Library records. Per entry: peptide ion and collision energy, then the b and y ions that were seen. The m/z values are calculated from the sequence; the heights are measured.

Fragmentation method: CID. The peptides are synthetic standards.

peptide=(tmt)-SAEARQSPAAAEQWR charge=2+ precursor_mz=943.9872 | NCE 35
{"mz": 317.202, "i": 5.00} [b1]; {"mz": 361.198, "i": 5.00} [y2]; {"mz": 388.239, "i": 6.67} [b2]; {"mz": 489.257, "i": 33.33} [y3]; {"mz": 517.282, "i": 20.00} [b3];
{"mz": 564.304, "i": 3.33} [b9(2+)]; {"mz": 572.281, "i": 3.33} [y10(2+)]; {"mz": 588.319, "i": 8.33} [b4]; {"mz": 599.823, "i": 8.33} [b10(2+)]; {"mz": 618.299, "i": 6.67} [y4];
{"mz": 635.341, "i": 6.67} [b11(2+)]; {"mz": 650.331, "i": 3.33} [y11(2+)]; {"mz": 685.850, "i": 100.00} [y12(2+)]; {"mz": 689.337, "i": 6.67} [y5]; {"mz": 699.862, "i": 18.33} [b12(2+)];
{"mz": 744.420, "i": 18.33} [b5]; {"mz": 750.371, "i": 10.00} [y13(2+)]; {"mz": 760.374, "i": 8.33} [y6]; {"mz": 763.892, "i": 39.99} [b13(2+)]; {"mz": 785.890, "i": 6.67} [y14(2+)];
{"mz": 831.411, "i": 3.33} [y7]; {"mz": 856.931, "i": 33.33} [b14(2+)]; {"mz": 872.479, "i": 10.00} [b6]; {"mz": 928.464, "i": 35.01} [y8]; {"mz": 959.511, "i": 6.67} [b7];
{"mz": 1015.496, "i": 21.67} [y9]; {"mz": 1056.564, "i": 1.67} [b8]; {"mz": 1127.601, "i": 10.00} [b9]; {"mz": 1143.554, "i": 18.33} [y10]; {"mz": 1198.638, "i": 6.67} [b10];
{"mz": 1269.675, "i": 8.33} [b11]; {"mz": 1370.692, "i": 20.00} [y12]; {"mz": 1398.718, "i": 35.01} [b12]; {"mz": 1526.776, "i": 11.66} [b13]; {"mz": 1712.855, "i": 16.66} [b14]

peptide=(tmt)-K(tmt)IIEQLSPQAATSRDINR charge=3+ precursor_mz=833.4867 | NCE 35
{"mz": 289.162, "i": 1.00} [y2]; {"mz": 294.218, "i": 1.00} [b1(2+)]; {"mz": 350.760, "i": 3.00} [b2(2+)]; {"mz": 402.246, "i": 18.01} [y3]; {"mz": 407.302, "i": 4.00} [b3(2+)];
{"mz": 431.230, "i": 1.00} [y7(2+)]; {"mz": 466.749, "i": 2.00} [y8(2+)]; {"mz": 471.823, "i": 12.00} [b4(2+)]; {"mz": 502.268, "i": 2.00} [y9(2+)]; {"mz": 517.273, "i": 6.00} [y4];
{"mz": 535.852, "i": 33.01} [b5(2+)]; {"mz": 566.297, "i": 2.00} [y10(2+)]; {"mz": 587.428, "i": 10.00} [b1]; {"mz": 592.394, "i": 11.00} [b6(2+)]; {"mz": 614.823, "i": 8.00} [y11(2+)];
{"mz": 635.910, "i": 25.00} [b7(2+)]; {"mz": 658.339, "i": 6.00} [y12(2+)]; {"mz": 673.374, "i": 2.00} [y5]; {"mz": 684.437, "i": 3.00} [b8(2+)]; {"mz": 700.512, "i": 8.00} [b2];
{"mz": 714.881, "i": 5.00} [y13(2+)]; {"mz": 748.466, "i": 8.00} [b9(2+)]; {"mz": 760.406, "i": 3.00} [y6]; {"mz": 778.911, "i": 21.00} [y14(2+)]; {"mz": 783.985, "i": 9.00} [b10(2+)];
{"mz": 813.596, "i": 25.00} [b3]; {"mz": 819.503, "i": 6.00} [b11(2+)]; {"mz": 843.432, "i": 2.00} [y15(2+)]; {"mz": 861.454, "i": 2.00} [y7]; {"mz": 870.027, "i": 3.00} [b12(2+)];
{"mz": 899.974, "i": 9.00} [y16(2+)]; {"mz": 913.543, "i": 2.00} [b13(2+)]; {"mz": 932.491, "i": 2.00} [y8]; {"mz": 942.639, "i": 14.00} [b4]; {"mz": 956.516, "i": 15.00} [y17(2+)];
{"mz": 991.594, "i": 8.00} [b14(2+)]; {"mz": 1003.528, "i": 2.00} [y9]; {"mz": 1049.107, "i": 100.00} [b15(2+)]; {"mz": 1070.697, "i": 7.00} [b5]; {"mz": 1105.649, "i": 5.00} [b16(2+)];
{"mz": 1131.587, "i": 1.00} [y10]; {"mz": 1162.671, "i": 49.00} [b17(2+)]; {"mz": 1183.781, "i": 6.00} [b6]; {"mz": 1228.639, "i": 4.00} [y11]; {"mz": 1270.813, "i": 10.00} [b7];
{"mz": 1315.671, "i": 1.00} [y12]; {"mz": 1495.925, "i": 1.00} [b9]; {"mz": 1566.962, "i": 1.00} [b10]

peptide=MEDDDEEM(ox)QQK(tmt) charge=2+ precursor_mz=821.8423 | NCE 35
{"mz": 261.090, "i": 1.89} [b2]; {"mz": 376.117, "i": 100.00} [b3]; {"mz": 454.739, "i": 1.89} [y5(2+)]; {"mz": 491.144, "i": 11.32} [b4]; {"mz": 504.334, "i": 58.50} [y2];
{"mz": 519.260, "i": 1.89} [y6(2+)]; {"mz": 576.774, "i": 5.66} [y7(2+)]; {"mz": 606.171, "i": 18.87} [b5]; {"mz": 632.393, "i": 62.26} [y3]; {"mz": 634.287, "i": 5.66} [y8(2+)];
{"mz": 691.801, "i": 35.84} [y9(2+)]; {"mz": 735.214, "i": 28.30} [b6]; {"mz": 756.322, "i": 15.10} [y10(2+)]; {"mz": 779.428, "i": 64.16} [y4]; {"mz": 864.256, "i": 16.98} [b7];
{"mz": 908.471, "i": 60.40} [y5]; {"mz": 1011.292, "i": 16.98} [b8]; {"mz": 1037.513, "i": 22.64} [y6]; {"mz": 1139.350, "i": 16.98} [b9]; {"mz": 1152.540, "i": 28.30} [y7];
{"mz": 1267.567, "i": 33.96} [y8]; {"mz": 1382.594, "i": 5.66} [y9]

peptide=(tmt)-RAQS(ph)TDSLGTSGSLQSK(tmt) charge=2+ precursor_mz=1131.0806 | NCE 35
{"mz": 376.276, "i": 10.00} [y1]; {"mz": 386.271, "i": 3.00} [b1]; {"mz": 457.308, "i": 1.00} [b2]; {"mz": 463.308, "i": 13.00} [y2]; {"mz": 518.795, "i": 5.00} [y8(2+)];
{"mz": 584.782, "i": 1.00} [b8(2+)]; {"mz": 585.367, "i": 12.00} [b3]; {"mz": 591.366, "i": 6.00} [y3]; {"mz": 704.450, "i": 3.00} [y4]; {"mz": 735.843, "i": 2.00} [b12(2+)];
{"mz": 752.365, "i": 3.00} [b4]; {"mz": 755.402, "i": 11.00} [y13(2+)]; {"mz": 779.359, "i": 1.00} [b13(2+)]; {"mz": 791.482, "i": 7.00} [y5]; {"mz": 848.504, "i": 16.00} [y6];
{"mz": 853.413, "i": 8.00} [b5]; {"mz": 899.930, "i": 2.00} [b15(2+)]; {"mz": 902.930, "i": 7.00} [y15(2+)]; {"mz": 935.536, "i": 17.00} [y7]; {"mz": 938.449, "i": 6.00} [y16(2+)];
{"mz": 943.446, "i": 18.99} [b16(2+)]; {"mz": 968.440, "i": 58.01} [b6]; {"mz": 1036.584, "i": 32.01} [y8]; {"mz": 1055.472, "i": 18.01} [b7]; {"mz": 1093.605, "i": 26.00} [y9];
{"mz": 1168.556, "i": 2.00} [b8]; {"mz": 1206.689, "i": 9.00} [y10]; {"mz": 1225.578, "i": 2.00} [b9]; {"mz": 1293.721, "i": 100.00} [y11]; {"mz": 1408.748, "i": 6.00} [y12];
{"mz": 1509.796, "i": 15.00} [y13]; {"mz": 1670.795, "i": 4.00} [b14]; {"mz": 1676.794, "i": 5.00} [y14]; {"mz": 1798.853, "i": 4.00} [b15]; {"mz": 1875.890, "i": 2.00} [y16]

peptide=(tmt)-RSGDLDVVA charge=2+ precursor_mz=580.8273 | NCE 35
{"mz": 189.123, "i": 1.00} [y2]; {"mz": 323.180, "i": 11.00} [b4(2+)]; {"mz": 379.722, "i": 1.00} [b5(2+)]; {"mz": 437.235, "i": 100.00} [b6(2+)]; {"mz": 473.303, "i": 1.00} [b2];
{"mz": 486.769, "i": 34.01} [b7(2+)]; {"mz": 516.303, "i": 2.00} [y5]; {"mz": 530.325, "i": 1.00} [b3]; {"mz": 536.303, "i": 64.99} [b8(2+)]; {"mz": 645.352, "i": 6.00} [b4];
{"mz": 873.463, "i": 4.00} [b6]; {"mz": 972.531, "i": 10.00} [b7]

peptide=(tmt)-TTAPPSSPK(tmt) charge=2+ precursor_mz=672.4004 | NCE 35
{"mz": 331.218, "i": 7.00} [b1]; {"mz": 372.726, "i": 2.00} [y5(2+)]; {"mz": 376.276, "i": 9.00} [y1]; {"mz": 421.253, "i": 13.00} [y6(2+)]; {"mz": 432.266, "i": 18.99} [b2];
{"mz": 456.771, "i": 1.00} [y7(2+)]; {"mz": 473.328, "i": 25.00} [y2]; {"mz": 503.303, "i": 68.02} [b3]; {"mz": 507.295, "i": 2.00} [y8(2+)]; {"mz": 560.361, "i": 6.00} [y3];
{"mz": 600.355, "i": 6.00} [b4]; {"mz": 647.393, "i": 8.00} [y4]; {"mz": 744.445, "i": 11.00} [y5]; {"mz": 784.440, "i": 3.00} [b6]; {"mz": 841.498, "i": 100.00} [y6];
{"mz": 871.472, "i": 11.00} [b7]; {"mz": 912.535, "i": 11.00} [y7]; {"mz": 968.525, "i": 1.00} [b8]; {"mz": 1013.583, "i": 9.00} [y8]

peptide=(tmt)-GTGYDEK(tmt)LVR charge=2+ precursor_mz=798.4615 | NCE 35
{"mz": 274.187, "i": 1.00} [y2]; {"mz": 287.192, "i": 3.00} [b1]; {"mz": 387.271, "i": 2.00} [y3]; {"mz": 388.239, "i": 4.00} [b2]; {"mz": 437.290, "i": 11.00} [y5(2+)];
{"mz": 445.261, "i": 3.00} [b3]; {"mz": 604.845, "i": 7.00} [y8(2+)]; {"mz": 608.324, "i": 5.00} [b4]; {"mz": 655.369, "i": 3.00} [y9(2+)]; {"mz": 661.871, "i": 9.00} [b8(2+)];
{"mz": 711.406, "i": 23.00} [b9(2+)]; {"mz": 723.351, "i": 100.00} [b5]; {"mz": 744.529, "i": 32.01} [y4]; {"mz": 852.394, "i": 21.00} [b6]; {"mz": 873.572, "i": 91.99} [y5];
{"mz": 988.599, "i": 6.00} [y6]; {"mz": 1151.662, "i": 3.00} [y7]; {"mz": 1208.684, "i": 9.00} [y8]; {"mz": 1209.652, "i": 7.00} [b7]; {"mz": 1309.731, "i": 6.00} [y9];
{"mz": 1322.736, "i": 8.00} [b8]; {"mz": 1421.804, "i": 23.00} [b9]

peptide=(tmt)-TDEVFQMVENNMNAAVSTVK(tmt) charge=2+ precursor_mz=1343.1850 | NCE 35
{"mz": 376.276, "i": 14.00} [y1]; {"mz": 446.245, "i": 42.99} [b2]; {"mz": 475.344, "i": 17.00} [y2]; {"mz": 575.287, "i": 41.99} [b3]; {"mz": 576.392, "i": 24.00} [y3];
{"mz": 663.424, "i": 100.00} [y4]; {"mz": 674.356, "i": 54.00} [b4]; {"mz": 753.893, "i": 1.00} [y12(2+)]; {"mz": 762.492, "i": 36.01} [y5]; {"mz": 803.427, "i": 3.00} [y13(2+)];
{"mz": 821.424, "i": 60.01} [b5]; {"mz": 833.529, "i": 37.01} [y6]; {"mz": 904.567, "i": 25.00} [y7]; {"mz": 949.483, "i": 96.00} [b6]; {"mz": 1006.511, "i": 5.00} [y16(2+)];
{"mz": 1018.609, "i": 37.99} [y8]; {"mz": 1056.045, "i": 3.00} [y17(2+)]; {"mz": 1080.523, "i": 83.01} [b7]; {"mz": 1149.650, "i": 26.00} [y9]; {"mz": 1178.080, "i": 4.00} [y19(2+)];
{"mz": 1179.592, "i": 85.01} [b8]; {"mz": 1263.693, "i": 45.00} [y10]; {"mz": 1308.634, "i": 56.98} [b9]; {"mz": 1377.736, "i": 54.98} [y11]; {"mz": 1422.677, "i": 24.00} [b10];
{"mz": 1506.778, "i": 73.00} [y12]; {"mz": 1536.720, "i": 22.00} [b11]; {"mz": 1605.847, "i": 48.00} [y13]; {"mz": 1667.761, "i": 12.00} [b12]; {"mz": 1736.887, "i": 23.00} [y14];
{"mz": 1781.804, "i": 13.00} [b13]; {"mz": 1852.841, "i": 20.00} [b14]; {"mz": 1864.946, "i": 11.00} [y15]; {"mz": 1923.878, "i": 14.00} [b15]

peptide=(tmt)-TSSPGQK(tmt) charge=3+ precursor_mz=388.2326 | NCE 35
{"mz": 188.642, "i": 7.59} [y1(2+)]; {"mz": 281.182, "i": 2.53} [y3(2+)]; {"mz": 331.218, "i": 11.40} [b1]; {"mz": 373.224, "i": 26.58} [y5(2+)]; {"mz": 376.276, "i": 100.00} [y1];
{"mz": 418.250, "i": 6.33} [b2]; {"mz": 504.334, "i": 21.52} [y2]; {"mz": 505.282, "i": 49.35} [b3]; {"mz": 561.356, "i": 10.13} [y3]; {"mz": 602.335, "i": 1.27} [b4];
{"mz": 658.409, "i": 1.27} [y4]; {"mz": 659.356, "i": 10.13} [b5]

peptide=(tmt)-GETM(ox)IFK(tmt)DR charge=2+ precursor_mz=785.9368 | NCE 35
{"mz": 287.192, "i": 3.00} [b1]; {"mz": 290.146, "i": 2.00} [y2]; {"mz": 397.740, "i": 9.00} [y4(2+)]; {"mz": 416.234, "i": 17.00} [b2]; {"mz": 454.282, "i": 1.00} [y5(2+)];
{"mz": 517.282, "i": 4.00} [b3]; {"mz": 578.323, "i": 18.01} [y7(2+)]; {"mz": 641.367, "i": 4.00} [b7(2+)]; {"mz": 642.845, "i": 6.00} [y8(2+)]; {"mz": 647.404, "i": 7.00} [y3];
{"mz": 664.317, "i": 9.00} [b4]; {"mz": 698.881, "i": 85.99} [b8(2+)]; {"mz": 794.472, "i": 9.00} [y4]; {"mz": 907.556, "i": 8.00} [y5]; {"mz": 924.470, "i": 4.00} [b6];
{"mz": 1054.592, "i": 3.00} [y6]; {"mz": 1155.639, "i": 12.00} [y7]; {"mz": 1281.728, "i": 3.00} [b7]; {"mz": 1284.682, "i": 3.00} [y8]; {"mz": 1396.755, "i": 100.00} [b8]